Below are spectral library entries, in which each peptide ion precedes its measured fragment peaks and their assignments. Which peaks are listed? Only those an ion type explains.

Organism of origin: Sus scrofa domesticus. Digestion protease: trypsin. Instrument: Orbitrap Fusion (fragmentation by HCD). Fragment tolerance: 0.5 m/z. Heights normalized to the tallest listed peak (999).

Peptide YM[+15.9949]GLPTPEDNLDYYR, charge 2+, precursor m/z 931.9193
311.25 382 b2+
368.18 999 b3+
369.13 156 b3+ isotope
453.26 519 a4+
481.39 115 b4+
501.42 208 y3+
592.84 140 y9++
616.50 92 y4+
643.72 70 y10++
843.69 245 y6+
844.73 83 y6+ isotope
958.70 70 y7+
1184.84 278 y9+
1185.83 135 y9+ isotope
1382.91 711 y11+
1383.90 613 y11+ isotope
Confidence: 0.99

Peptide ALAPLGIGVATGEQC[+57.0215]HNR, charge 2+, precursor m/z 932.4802
157.13 96 a2+ or y1-H2O+
175.13 93 y1+
256.12 122 b3+
289.48 100 y2+
353.43 314 b4+
426.29 151 y3+
438.41 156 a5+
523.42 208 b6+
586.49 110 y4+
608.54 141 a7+
615.04 77 y11++
636.48 65 b7+
671.76 126 y12++
700.05 62 y13++
714.34 128 y5+
756.85 87 y14++
796.22 172 y15-H2O++
805.08 492 y15++
843.50 115 y6+
900.59 227 y7+
901.75 90 y7+ isotope
1001.70 156 y8+
1002.86 67 y8+ isotope
1054.75 94 y9-H2O+
1072.72 664 y9+
1073.70 219 y9+ isotope
1171.76 174 y10+
1172.90 72 y10+ isotope
1228.86 999 y11+
1229.83 480 y11+ isotope
1341.95 117 y12+
1398.98 224 y13+
1399.91 177 y13+ isotope
1609.23 74 y15+
Confidence: 0.99